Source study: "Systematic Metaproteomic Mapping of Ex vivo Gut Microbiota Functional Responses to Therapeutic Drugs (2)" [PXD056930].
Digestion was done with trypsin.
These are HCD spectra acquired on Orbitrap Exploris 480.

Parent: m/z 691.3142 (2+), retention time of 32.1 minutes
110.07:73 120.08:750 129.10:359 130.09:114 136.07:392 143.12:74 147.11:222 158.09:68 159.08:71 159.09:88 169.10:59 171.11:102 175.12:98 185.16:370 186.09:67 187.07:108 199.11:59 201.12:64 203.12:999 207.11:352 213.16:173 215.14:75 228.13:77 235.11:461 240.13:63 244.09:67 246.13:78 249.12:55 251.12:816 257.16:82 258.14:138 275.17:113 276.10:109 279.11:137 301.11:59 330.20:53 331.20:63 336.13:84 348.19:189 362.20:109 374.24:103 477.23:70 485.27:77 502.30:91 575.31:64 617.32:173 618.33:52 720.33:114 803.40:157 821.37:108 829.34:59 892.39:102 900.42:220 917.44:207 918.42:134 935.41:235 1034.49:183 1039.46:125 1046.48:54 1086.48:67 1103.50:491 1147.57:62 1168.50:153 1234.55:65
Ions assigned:
mz,ion
147.11,y1+ +K
275.17,y2+ +Q
374.24,y3+ +V
502.30,y4+ +Q
617.32,y5+ +D
803.40,y6+ +W
917.44,y7+ +N
1046.48,y8+ +E
1103.50,y9+ +G
1234.55,y10+ +M
279.11,b2+ +FM
336.13,b3+ +G
129.10,y1-H2O+
130.09,y1-NH3+
257.16,y2-H2O+
258.14,y2-NH3+
485.27,y4-NH3+
900.42,y7-NH3+
1086.48,y9-NH3+
251.12,a2+
301.11,internal GEN
120.08,F immonium
159.09,W immonium
Match: FMGENWDQVQK
Probability: 99%
PTMs: none
Elemental formula: C61H88N16O19S
Precursor mass error: +0.4 ppm
Explained intensity: 44%
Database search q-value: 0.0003
Precursor neutral mass: 1380.614 Da
Order not shown by the fragments: none